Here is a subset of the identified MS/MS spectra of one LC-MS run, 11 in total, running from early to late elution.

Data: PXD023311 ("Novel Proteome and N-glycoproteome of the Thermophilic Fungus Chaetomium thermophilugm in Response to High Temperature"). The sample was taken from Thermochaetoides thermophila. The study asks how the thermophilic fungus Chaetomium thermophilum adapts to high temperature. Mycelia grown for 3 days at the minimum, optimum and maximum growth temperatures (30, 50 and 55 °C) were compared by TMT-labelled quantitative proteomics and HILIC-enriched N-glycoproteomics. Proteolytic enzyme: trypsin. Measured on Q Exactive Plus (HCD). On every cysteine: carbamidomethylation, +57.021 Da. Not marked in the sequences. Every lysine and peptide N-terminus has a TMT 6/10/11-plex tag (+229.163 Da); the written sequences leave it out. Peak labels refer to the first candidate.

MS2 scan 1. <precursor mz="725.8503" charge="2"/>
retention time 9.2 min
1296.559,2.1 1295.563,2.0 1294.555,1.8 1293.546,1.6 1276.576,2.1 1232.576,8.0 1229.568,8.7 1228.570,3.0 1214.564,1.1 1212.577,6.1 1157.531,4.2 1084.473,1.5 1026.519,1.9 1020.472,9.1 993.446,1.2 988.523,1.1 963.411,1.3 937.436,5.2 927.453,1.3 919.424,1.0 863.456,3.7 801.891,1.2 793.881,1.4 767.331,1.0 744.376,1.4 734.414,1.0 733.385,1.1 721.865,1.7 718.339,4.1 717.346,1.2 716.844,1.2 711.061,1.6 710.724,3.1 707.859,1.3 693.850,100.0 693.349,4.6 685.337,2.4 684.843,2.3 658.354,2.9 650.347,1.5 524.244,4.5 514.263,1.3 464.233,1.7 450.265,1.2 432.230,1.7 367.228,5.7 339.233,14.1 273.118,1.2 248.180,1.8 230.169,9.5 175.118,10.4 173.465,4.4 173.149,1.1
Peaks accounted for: 693.850 (precursor-CH4SO^2), 339.233 (a1), 175.118 (y1), 230.169 (cleaved tag), 1020.472 (y9-CH4SO), 1212.577 (b9-CH4SO), 367.228 (b1), 937.436 (y8), 524.244 (y4), 863.456 (b6-CH4SO), 1276.576 (b9), 1026.519 (b7-CH4SO), 464.233 (b6^2), 1084.473 (y9), 927.453 (b6), 514.263 (b2), 273.118 (y2-NH3), 717.346 (precursor-H2O^2+i), 450.265 (b2-CH4SO), 716.844 (precursor-H2O^2), 734.414 (b5-CH4SO), 767.331 (y6), 919.424 (y8-H2O)
Top candidate: HM(+15.99)GLNEYADR
Match confidence: 99%
Cleavages seen: 5 of 9; Protein's organism: Chaetomium thermophilum; Observed mass: 1449.686 Da; Order not fixed by the main ion series: G3-L4, N5-E6, Y7-D9

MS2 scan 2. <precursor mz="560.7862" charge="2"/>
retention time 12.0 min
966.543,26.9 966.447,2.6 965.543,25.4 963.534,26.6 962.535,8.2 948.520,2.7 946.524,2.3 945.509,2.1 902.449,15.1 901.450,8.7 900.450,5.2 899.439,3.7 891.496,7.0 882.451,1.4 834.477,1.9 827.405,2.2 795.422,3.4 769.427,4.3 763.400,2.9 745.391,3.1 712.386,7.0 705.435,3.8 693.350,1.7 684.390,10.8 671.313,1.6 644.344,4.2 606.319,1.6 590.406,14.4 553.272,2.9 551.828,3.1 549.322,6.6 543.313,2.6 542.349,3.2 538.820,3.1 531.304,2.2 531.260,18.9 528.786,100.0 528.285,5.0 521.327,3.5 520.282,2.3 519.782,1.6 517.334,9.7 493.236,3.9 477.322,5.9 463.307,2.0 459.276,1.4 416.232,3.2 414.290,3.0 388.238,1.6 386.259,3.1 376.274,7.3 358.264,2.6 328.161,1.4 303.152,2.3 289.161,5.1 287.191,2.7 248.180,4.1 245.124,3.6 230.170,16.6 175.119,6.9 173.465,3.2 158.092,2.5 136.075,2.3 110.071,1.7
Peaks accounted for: 528.786 (precursor-CH4SO^2), 230.170 (cleaved tag), 684.390 (a4), 712.386 (b4), 175.119 (y1), 549.322 (b3), 245.124 (y2-NH3), 521.327 (a3), 795.422 (b5-CH4SO), 386.259 (b2), 287.191 (b1), 358.264 (a2), 158.092 (y1-NH3), 136.075 (immonium Y), 671.313 (y5-CH4SO), 882.451 (b6-CH4SO)
Top candidate: GVYYM(+15.99)SR
Match confidence: 90%
Cleavages seen: 5 of 6; Protein's organism: Chaetomium thermophilum; Observed mass: 1119.558 Da; Order not fixed by the main ion series: M5-S6

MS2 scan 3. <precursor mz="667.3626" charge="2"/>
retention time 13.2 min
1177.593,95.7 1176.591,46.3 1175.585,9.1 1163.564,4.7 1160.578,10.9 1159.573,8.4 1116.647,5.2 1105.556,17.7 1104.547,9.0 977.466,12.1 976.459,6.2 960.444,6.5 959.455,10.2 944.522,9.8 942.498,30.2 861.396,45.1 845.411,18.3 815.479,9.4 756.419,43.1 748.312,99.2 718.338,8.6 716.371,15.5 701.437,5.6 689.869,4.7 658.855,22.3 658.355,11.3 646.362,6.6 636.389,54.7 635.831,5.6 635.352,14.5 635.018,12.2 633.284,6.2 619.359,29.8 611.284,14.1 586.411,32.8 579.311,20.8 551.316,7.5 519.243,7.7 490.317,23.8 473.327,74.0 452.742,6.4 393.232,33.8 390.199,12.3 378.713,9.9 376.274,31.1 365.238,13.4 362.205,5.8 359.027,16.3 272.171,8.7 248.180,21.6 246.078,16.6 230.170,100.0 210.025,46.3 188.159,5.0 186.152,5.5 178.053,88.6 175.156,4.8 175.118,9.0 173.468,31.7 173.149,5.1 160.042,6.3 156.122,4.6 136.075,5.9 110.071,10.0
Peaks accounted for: 230.170 (cleaved tag), 748.312 (b4), 473.327 (y2), 861.396 (b5), 586.411 (y3), 376.274 (y1), 390.199 (b1), 658.355 (precursor-H2O^2), 944.522 (y6), 815.479 (y5), 519.243 (b2), 633.284 (b3), 362.205 (a1), 701.437 (y4)
Top candidate: CENDIPK
Match confidence: 99%
Cleavages seen: 6 of 6; Protein's organism: Chaetomium thermophilum; Observed mass: 1332.711 Da; Order not fixed by the main ion series: none

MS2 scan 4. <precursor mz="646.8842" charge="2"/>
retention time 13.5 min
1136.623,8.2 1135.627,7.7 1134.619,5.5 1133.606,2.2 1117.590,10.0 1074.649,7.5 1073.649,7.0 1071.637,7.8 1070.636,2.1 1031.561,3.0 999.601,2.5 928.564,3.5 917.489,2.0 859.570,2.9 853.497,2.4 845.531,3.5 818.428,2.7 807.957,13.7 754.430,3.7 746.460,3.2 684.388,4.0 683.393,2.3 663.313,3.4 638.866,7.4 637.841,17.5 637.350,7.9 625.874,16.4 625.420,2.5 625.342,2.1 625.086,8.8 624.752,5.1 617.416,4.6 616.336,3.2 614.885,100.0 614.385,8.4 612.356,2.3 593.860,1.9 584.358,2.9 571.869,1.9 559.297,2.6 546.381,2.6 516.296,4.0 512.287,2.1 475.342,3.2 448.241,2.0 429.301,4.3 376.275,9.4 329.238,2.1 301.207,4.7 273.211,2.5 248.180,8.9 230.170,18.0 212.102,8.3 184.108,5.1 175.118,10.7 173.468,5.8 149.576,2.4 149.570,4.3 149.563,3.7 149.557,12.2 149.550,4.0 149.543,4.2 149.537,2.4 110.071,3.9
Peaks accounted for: 614.885 (precursor-CH4SO^2), 230.170 (cleaved tag), 376.275 (y1), 301.207 (b1), 617.416 (y4), 754.430 (b6-CH4SO), 928.564 (y7-CH4SO), 845.531 (y6), 746.460 (y5), 475.342 (y2), 818.428 (b6), 546.381 (y3), 273.211 (a1), 853.497 (b7-CH4SO), 612.356 (b4-CH4SO), 683.393 (b5-CH4SO), 448.241 (b2), 917.489 (b7)
Top candidate: AM(+15.99)VEAAVK
Match confidence: 90%
Cleavages seen: 7 of 7; Protein's organism: Chaetomium thermophilum; Observed mass: 1291.754 Da; Order not fixed by the main ion series: none

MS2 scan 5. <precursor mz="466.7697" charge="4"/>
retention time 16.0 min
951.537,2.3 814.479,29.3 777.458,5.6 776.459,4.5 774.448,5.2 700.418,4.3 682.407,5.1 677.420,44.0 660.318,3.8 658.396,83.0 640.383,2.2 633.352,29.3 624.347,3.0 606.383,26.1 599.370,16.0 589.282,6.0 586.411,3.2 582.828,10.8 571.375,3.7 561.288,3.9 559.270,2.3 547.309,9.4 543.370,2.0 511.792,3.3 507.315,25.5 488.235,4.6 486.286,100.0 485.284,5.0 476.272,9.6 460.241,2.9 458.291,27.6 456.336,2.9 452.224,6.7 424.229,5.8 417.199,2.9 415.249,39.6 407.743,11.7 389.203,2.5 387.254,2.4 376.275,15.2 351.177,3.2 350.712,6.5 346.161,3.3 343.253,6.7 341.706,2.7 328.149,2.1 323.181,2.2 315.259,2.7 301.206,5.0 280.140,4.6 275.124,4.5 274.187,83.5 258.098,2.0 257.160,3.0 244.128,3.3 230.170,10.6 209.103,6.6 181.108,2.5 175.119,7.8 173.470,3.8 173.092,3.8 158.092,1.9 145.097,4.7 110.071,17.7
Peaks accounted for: 486.286 (b3), 677.420 (y4), 415.249 (b2), 633.352 (y10^2), 814.479 (y5), 458.291 (a3), 606.383 (y3), 507.315 (y2), 110.071 (immonium H), 599.370 (b4), 376.275 (y1), 407.743 (y5^2), 582.828 (y9^2), 230.170 (cleaved tag), 476.272 (y6^2), 547.309 (y8^2), 209.103 (int(AH)), 682.407 (b5-H2O), 301.206 (b1), 145.097 (int(TA-CO)), 280.140 (int(AAH)), 275.124 (int(HH)), 700.418 (b5), 173.092 (int(TA)), 571.375 (a4), 346.161 (int(AHH)), 511.792 (y7^2), 244.128 (int(TAA)), 351.177 (int(AAAH)), 624.347 (y10-H2O^2), 417.199 (int(AAHH)), 181.108 (int(AH-CO)), 387.254 (a2), 951.537 (y6)
Top candidate: ANAITAAAHHAVMK
Match confidence: 99%
Cleavages seen: 13 of 13; Protein's organism: Chaetomium thermophilum; Observed mass: 1863.050 Da; Order not fixed by the main ion series: none

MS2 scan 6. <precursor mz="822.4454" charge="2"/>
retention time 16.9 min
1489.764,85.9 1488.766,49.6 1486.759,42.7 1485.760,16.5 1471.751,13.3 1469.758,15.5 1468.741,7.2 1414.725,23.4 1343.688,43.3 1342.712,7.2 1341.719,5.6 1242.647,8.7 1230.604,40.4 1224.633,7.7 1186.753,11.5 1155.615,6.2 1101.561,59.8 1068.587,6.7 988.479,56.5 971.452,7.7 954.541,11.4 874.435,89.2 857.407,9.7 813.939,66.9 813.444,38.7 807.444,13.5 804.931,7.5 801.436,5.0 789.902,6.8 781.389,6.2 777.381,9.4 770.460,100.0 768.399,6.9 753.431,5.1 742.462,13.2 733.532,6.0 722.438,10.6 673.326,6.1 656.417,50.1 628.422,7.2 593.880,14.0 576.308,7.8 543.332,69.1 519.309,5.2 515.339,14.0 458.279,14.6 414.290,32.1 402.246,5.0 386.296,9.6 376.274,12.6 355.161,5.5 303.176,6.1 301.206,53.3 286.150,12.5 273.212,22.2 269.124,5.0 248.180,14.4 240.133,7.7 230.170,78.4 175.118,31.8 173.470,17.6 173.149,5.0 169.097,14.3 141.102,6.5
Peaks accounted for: 770.460 (b5), 874.435 (y8), 230.170 (cleaved tag), 543.332 (b3), 813.939 (precursor-NH3^2), 1101.561 (y10), 988.479 (y9), 301.206 (b1), 656.417 (b4), 1343.688 (y12), 1230.604 (y11), 813.444 (precursor-H2O^2), 414.290 (b2), 175.118 (y1), 273.212 (a1), 515.339 (a3), 742.462 (a5), 286.150 (y2-NH3), 954.541 (b7), 857.407 (y8-NH3), 386.296 (a2), 777.381 (y7), 1242.647 (b10), 576.308 (y5), 1224.633 (b10-H2O), 971.452 (y9-NH3), 628.422 (a4), 1342.712 (b11+i), 1068.587 (b8), 1155.615 (b9), 303.176 (y2), 673.326 (y6-NH3), 1341.719 (b11), 753.431 (b5-NH3), 402.246 (y3)
Top candidate: ALELNPSNSSVQR
Match confidence: 99%
Cleavages seen: 12 of 12; Protein's organism: Chaetomium thermophilum; Observed mass: 1642.876 Da; Order not fixed by the main ion series: none

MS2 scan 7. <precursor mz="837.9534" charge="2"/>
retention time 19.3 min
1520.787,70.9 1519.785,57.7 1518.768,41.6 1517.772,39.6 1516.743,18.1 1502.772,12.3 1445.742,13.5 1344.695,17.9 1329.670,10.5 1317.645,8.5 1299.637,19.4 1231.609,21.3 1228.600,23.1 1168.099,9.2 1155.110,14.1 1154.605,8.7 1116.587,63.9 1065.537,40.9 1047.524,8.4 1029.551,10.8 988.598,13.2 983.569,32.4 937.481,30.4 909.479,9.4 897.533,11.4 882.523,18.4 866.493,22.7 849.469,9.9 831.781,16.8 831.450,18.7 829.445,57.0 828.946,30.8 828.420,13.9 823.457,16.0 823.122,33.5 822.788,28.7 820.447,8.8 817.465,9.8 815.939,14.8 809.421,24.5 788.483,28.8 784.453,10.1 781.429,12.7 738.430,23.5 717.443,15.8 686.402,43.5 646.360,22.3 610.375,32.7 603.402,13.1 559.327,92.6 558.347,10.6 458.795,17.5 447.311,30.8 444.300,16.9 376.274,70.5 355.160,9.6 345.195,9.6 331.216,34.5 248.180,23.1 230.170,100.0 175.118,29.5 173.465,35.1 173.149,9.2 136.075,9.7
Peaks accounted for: 230.170 (cleaved tag), 559.327 (b3), 376.274 (y1), 1116.587 (y7), 829.445 (precursor-NH3^2), 1065.537 (b7), 331.216 (b1), 610.375 (y3), 828.946 (precursor-H2O^2), 447.311 (y2), 937.481 (b6), 809.421 (b5), 738.430 (y4), 1228.600 (b8), 866.493 (y5), 646.360 (b4), 1231.609 (y8), 1299.637 (b9), 1344.695 (y9), 444.300 (b2), 781.429 (a5), 1029.551 (y6), 849.469 (y5-NH3), 136.075 (immonium Y), 909.479 (a6), 1047.524 (b7-H2O)
Top candidate: TLDSYQQYAK
Match confidence: 99%
Cleavages seen: 9 of 9; Protein's organism: Chaetomium thermophilum; Observed mass: 1673.892 Da; Order not fixed by the main ion series: none
Further peaks fit a co-eluting peptide: ISQQPVTPEQGQTVANNIK (3+, m/z 837.47): 558.347 (b3), 603.402 (y3), 686.402 (b4), 717.443 (y4), 788.483 (y5), 882.523 (b6), 983.569 (b7), 988.598 (y7)

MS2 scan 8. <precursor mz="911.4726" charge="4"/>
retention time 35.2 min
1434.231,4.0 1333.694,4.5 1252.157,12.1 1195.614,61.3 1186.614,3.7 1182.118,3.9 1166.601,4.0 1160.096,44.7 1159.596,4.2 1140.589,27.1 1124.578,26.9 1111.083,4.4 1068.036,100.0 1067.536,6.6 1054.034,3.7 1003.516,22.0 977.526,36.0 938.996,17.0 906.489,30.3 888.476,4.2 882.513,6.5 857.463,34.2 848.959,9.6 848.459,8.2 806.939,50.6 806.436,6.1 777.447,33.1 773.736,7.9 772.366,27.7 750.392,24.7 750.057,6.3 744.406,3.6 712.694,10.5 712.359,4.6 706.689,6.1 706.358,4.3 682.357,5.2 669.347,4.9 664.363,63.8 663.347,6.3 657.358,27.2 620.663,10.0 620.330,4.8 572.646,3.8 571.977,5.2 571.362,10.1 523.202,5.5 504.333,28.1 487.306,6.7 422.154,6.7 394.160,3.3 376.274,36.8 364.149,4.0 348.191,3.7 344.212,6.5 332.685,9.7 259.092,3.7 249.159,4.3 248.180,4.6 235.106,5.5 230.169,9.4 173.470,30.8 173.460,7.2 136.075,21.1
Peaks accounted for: 1068.036 (b14^2), 664.363 (y3), 1195.614 (b17^2), 806.939 (b10^2), 1160.096 (b16^2), 376.274 (y1), 977.526 (y6), 857.463 (b11^2), 777.447 (y4), 906.489 (y5), 504.333 (y2), 772.366 (b5), 657.358 (b8^2), 1140.589 (y7), 1124.578 (b15^2), 750.392 (b9^2), 1003.516 (b13^2), 136.075 (immonium Y), 938.996 (b12^2), 1252.157 (b18^2), 332.685 (y3^2), 848.959 (b11-H2O^2+i), 230.169 (cleaved tag), 848.459 (b11-H2O^2), 487.306 (y2-NH3), 422.154 (int(YEE)), 344.212 (b1), 523.202 (int(TYEE)), 235.106 (int(YA)), 1333.694 (b19^2), 888.476 (y5-H2O), 364.149 (int(YAE)), 1186.614 (b17-H2O^2), 348.191 (int(ALY)), 259.092 (int(EE)), 394.160 (int(TYE))
Top candidate: NPESDPSKWLTYEELAALYAELCQK
Match confidence: 90%
Cleavages seen: 19 of 24; Protein's organism: Chaetomium thermophilum; Observed mass: 3641.861 Da; Order not fixed by the main ion series: P2-D5, P6-K8

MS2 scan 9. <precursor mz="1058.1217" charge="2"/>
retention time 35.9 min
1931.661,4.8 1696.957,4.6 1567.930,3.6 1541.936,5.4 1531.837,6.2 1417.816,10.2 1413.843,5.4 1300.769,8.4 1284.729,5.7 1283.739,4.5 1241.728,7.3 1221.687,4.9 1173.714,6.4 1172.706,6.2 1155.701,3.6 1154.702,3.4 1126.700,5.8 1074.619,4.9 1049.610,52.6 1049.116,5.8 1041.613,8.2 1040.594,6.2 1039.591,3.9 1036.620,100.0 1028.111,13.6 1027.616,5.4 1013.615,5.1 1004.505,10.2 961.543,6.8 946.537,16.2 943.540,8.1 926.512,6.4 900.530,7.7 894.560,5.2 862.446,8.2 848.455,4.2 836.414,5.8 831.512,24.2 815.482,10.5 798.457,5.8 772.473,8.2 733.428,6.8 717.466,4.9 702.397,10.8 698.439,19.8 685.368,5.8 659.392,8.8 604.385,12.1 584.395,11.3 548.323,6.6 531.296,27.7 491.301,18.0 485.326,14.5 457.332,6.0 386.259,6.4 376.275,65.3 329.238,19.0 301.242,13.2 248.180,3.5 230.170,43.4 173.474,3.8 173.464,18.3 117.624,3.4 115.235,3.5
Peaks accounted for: 376.275 (y1), 1049.610 (precursor-NH3^2), 230.170 (cleaved tag), 698.439 (b5), 329.238 (b1), 491.301 (y2), 485.326 (b3), 301.242 (a1), 604.385 (y3), 584.395 (b4), 1417.816 (y10), 961.543 (y6), 733.428 (y4), 386.259 (b2), 1531.837 (y11), 457.332 (a3), 1049.116 (precursor-H2O^2), 894.560 (b7), 1221.687 (y8), 1074.619 (y7), 848.455 (y5), 1155.701 (b9+i), 1154.702 (b9)
Top candidate: VGVVNPVFLLDEIDK
Match confidence: 99%
Cleavages seen: 13 of 14; Protein's organism: Chaetomium thermophilum; Observed mass: 2114.229 Da; Order not fixed by the main ion series: P6-V7

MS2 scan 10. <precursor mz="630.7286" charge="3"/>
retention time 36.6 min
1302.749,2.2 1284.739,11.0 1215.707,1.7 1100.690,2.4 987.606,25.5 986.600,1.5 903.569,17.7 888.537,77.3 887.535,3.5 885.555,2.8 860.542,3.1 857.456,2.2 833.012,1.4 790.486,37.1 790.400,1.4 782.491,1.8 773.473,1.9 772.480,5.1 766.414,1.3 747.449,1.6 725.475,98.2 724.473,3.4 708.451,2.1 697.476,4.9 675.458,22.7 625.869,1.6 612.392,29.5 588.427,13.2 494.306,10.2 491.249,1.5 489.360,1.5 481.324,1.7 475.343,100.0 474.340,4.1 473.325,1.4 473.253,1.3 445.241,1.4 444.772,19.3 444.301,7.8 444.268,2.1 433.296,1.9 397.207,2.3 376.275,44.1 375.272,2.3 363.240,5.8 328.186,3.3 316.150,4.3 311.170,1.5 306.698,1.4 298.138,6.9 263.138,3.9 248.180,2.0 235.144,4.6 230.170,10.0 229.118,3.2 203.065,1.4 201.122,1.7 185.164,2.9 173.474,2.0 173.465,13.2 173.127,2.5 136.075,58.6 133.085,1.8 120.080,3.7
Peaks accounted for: 475.343 (y2), 725.475 (b5), 888.537 (b6), 136.075 (immonium Y), 376.275 (y1), 790.486 (y5), 612.392 (b4), 987.606 (b7), 675.458 (y4), 903.569 (y6), 588.427 (y3), 1284.739 (b10-H2O), 230.170 (cleaved tag), 444.301 (b2), 298.138 (int(LDS-H2O)), 772.480 (y5-H2O), 697.476 (a5), 235.144 (int(YV-CO)), 316.150 (int(LDS)), 263.138 (int(YV)), 328.186 (int(VLD)), 229.118 (int(LD)), 860.542 (a6), 885.555 (y6-H2O), 173.127 (int(SI-CO)), 1100.690 (b8), 1302.749 (b10), 201.122 (int(SI)), 1215.707 (b9), 491.249 (int(YVLD)), 445.241 (int(PALY)), 203.065 (int(DS))
Top candidate: TLPALYVLDSIVK
Match confidence: 99%
Cleavages seen: 10 of 12; Protein's organism: Chaetomium thermophilum; Observed mass: 1889.164 Da; Order not fixed by the main ion series: T1-L2, P3-A4

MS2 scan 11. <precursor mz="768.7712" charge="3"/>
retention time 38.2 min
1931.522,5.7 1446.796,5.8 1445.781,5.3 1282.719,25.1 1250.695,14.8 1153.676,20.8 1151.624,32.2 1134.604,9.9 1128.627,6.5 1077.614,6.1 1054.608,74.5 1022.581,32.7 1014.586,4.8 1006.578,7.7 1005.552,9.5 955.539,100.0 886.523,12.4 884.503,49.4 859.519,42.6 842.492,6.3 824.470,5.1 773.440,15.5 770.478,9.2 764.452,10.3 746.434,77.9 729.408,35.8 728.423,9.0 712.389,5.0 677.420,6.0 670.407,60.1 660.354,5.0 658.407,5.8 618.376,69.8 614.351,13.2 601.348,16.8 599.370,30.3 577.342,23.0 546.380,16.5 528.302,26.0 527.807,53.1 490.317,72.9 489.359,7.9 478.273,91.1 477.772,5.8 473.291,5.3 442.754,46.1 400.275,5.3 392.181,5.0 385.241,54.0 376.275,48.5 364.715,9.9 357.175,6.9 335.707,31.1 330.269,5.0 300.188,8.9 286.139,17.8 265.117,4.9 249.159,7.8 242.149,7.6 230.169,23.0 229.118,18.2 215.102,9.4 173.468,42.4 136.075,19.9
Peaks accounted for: 955.539 (b8), 746.434 (y4), 1054.608 (b9), 490.317 (y2), 618.376 (y3), 670.407 (b5), 884.503 (b7), 376.275 (y1), 859.519 (y5), 729.408 (y4-NH3), 1022.581 (y6), 1151.624 (y7), 599.370 (b4), 1282.719 (b11), 230.169 (cleaved tag), 1153.676 (b10), 136.075 (immonium Y), 229.118 (int(VE)), 286.139 (int(AVD)), 601.348 (y3-NH3), 1250.695 (y8), 1134.604 (y7-NH3), 1005.552 (y6-NH3), 215.102 (int(VD)), 728.423 (y4-H2O), 242.149 (int(IQ)), 357.175 (int(AAVD)), 842.492 (y5-NH3), 1446.796 (b12+i), 1445.781 (b12), 400.275 (b2), 473.291 (y2-NH3), 392.181 (int(VEY))
Top candidate: GIQAAVDAVVEYLQQNK
Match confidence: 99%
Cleavages seen: 13 of 16; Protein's organism: Chaetomium thermophilum; Observed mass: 2303.292 Da; Order not fixed by the main ion series: G1-I2, Q3-A4, V6-D7